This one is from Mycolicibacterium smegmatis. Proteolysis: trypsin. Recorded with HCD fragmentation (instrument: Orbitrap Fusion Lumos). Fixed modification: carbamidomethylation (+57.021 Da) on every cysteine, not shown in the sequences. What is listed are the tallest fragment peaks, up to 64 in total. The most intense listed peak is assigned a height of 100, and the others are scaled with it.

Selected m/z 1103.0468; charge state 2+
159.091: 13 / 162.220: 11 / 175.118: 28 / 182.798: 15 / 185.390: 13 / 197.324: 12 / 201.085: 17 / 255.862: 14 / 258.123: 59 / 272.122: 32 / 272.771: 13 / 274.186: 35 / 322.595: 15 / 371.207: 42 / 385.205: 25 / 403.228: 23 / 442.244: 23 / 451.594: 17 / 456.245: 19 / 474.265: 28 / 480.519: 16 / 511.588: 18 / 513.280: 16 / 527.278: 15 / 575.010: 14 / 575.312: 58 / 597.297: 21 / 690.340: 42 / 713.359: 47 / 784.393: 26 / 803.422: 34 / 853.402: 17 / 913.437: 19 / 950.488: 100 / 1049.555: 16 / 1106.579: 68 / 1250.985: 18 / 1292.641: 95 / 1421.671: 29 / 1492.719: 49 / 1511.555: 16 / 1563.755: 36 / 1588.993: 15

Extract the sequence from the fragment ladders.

Given a precursor m/z of 1103.0468 and a charge of 2+, the neutral mass equals 2204.079 Da.

y series, C-terminal residue first, counted from water plus a proton (19.018):
y1 175.118: +156.100 = R
y2 274.186: +99.068 = V
y3 403.228: +129.042 = E
y4 474.265: +71.037 = A
y5 575.312: +101.047 = T
y6 690.340: +115.028 = D
y7 803.422: +113.082 = L/I
y8 950.488: +147.066 = F
y9 1049.555: +99.067 = V
y10 1106.579: +57.024 = G
y 1292.641: +186.062 = a gap consistent with W, or A + D, or E + G
y 1492.719: +200.078 = a gap consistent with A + E
y 1563.755: +71.036 = A
Mass difference, last y ion to MH+: 641.33 = an unresolved gap

Here is the b series, read from the N-terminus and starting from a proton (1.007):
b2 258.123: +257.116 = a gap consistent with A + W, or E + Q
b3 371.207: +113.084 = L/I
b4 442.244: +71.037 = A
b 713.359: +271.115 = a gap consistent with D + R
b 784.393: +71.034 = A
b 913.437: +129.044 = E

From b 442.244, y 1563.755 and the neutral mass: 200.09 = a gap consistent with A + E

Combined: <gap 257.116>LA<gap 200.09>AAE<gap 186.062>GVFLDTAEVR. These steps give only the mass of each gap. L = Leu or Ile.

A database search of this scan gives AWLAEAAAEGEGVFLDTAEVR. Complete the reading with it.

- AW: calculated 257.116, observed 257.116
- EA: calculated 200.080, observed 200.09
- GE: calculated 186.064, observed 186.062
Calculated mass 2204.075 Da; observed 2204.079 Da.

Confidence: 98%
Peak labels: 159.09 = imm(W), 175.12 = y1, 201.09 = internal AE, 258.12 = b2, 272.12 = internal AEA, 274.19 = y2, 371.21 = b3, 385.21 = internal LAEA, 403.23 = y3, 442.24 = b4, 474.27 = y4, 575.31 = y5, 690.34 = y6, 713.36 = b7, 784.39 = b8, 803.42 = y7, 913.44 = b9, 950.49 = y8, 1049.56 = y9, 1106.58 = y10, 1292.64 = y12, 1492.72 = y14, 1563.76 = y15